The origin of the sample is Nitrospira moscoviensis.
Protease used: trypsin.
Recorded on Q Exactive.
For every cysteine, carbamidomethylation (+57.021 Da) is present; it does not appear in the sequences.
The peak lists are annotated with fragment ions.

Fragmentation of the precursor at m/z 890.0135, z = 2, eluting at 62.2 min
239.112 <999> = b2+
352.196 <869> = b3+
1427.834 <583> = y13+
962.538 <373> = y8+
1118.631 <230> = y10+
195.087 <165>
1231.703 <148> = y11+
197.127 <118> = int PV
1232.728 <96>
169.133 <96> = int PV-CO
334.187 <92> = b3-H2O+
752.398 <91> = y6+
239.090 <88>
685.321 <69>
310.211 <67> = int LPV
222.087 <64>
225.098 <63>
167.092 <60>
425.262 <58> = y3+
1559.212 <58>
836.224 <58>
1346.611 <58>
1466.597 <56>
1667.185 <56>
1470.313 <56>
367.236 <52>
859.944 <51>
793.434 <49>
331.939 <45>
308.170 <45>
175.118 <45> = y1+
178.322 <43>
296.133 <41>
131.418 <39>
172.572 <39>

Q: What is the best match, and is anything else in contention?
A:
1. THLPVIGVPIPTEHLR (confidence 99%)